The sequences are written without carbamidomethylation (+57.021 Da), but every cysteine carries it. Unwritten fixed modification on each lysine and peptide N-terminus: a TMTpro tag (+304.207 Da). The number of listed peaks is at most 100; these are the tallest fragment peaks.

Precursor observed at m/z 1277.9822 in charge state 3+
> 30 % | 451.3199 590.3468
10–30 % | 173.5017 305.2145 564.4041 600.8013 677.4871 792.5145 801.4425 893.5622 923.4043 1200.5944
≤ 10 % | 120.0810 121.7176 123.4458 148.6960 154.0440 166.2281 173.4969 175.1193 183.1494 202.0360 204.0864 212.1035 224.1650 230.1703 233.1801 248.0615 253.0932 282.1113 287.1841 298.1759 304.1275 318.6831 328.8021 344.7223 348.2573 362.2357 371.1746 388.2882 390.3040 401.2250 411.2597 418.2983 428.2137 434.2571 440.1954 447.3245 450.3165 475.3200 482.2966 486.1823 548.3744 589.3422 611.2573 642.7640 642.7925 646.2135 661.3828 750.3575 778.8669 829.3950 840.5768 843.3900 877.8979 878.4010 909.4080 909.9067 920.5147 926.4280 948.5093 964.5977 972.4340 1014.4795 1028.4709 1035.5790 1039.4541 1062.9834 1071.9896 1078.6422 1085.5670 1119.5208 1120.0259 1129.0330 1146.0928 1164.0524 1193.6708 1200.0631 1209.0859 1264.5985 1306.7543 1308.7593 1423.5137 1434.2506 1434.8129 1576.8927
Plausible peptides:
1. GLDPNFHDPDSGECPLSLAAQLDNATDLLK [firm, 99%]
Modified residues: only the fixed ones; Monoisotopic mass: 3830.9282 Da; Bond coverage: 25 of 29
Fragment assignments:
120.0810: imm. F
212.1035: internal PN
253.0932: internal HD
298.1759: internal PLS
305.2145: whole tag
362.2357: b1
371.1746: internal CPL
411.2597: internal PLSL
428.2137: internal AQLD
447.3245: a2
451.3199: y1
475.3200: b2
482.2966: internal PLSLA
486.1823: internal PDSGE
564.4041: y2
590.3468: b3
600.8013: b8++
611.2573: internal PNFHD
646.2135: internal PDSGEC
677.4871: y3
750.3575: b11++
778.8669: b12++
792.5145: y4
801.4425: b5
843.3900: b13++
893.5622: y5
920.5147: a6
923.4043: b14++
948.5093: b6
964.5977: y6
1028.4709: b16++
1062.9834: b17-H2O++
1071.9896: b17++
1078.6422: y7
1085.5670: b7
1119.5208: b18-H2O++
1120.0259: b18-NH3++
1164.0524: b19++
1193.6708: y8
1200.5944: b8
1306.7543: y9
1434.8129: y10
1576.8927: y12

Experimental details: Origin (species): Rattus norvegicus. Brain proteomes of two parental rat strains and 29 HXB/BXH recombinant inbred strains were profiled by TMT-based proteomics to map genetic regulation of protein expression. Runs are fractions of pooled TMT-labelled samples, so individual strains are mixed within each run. Digestion protease: trypsin. Acquisition details: instrument Orbitrap Fusion, fragmentation HCD.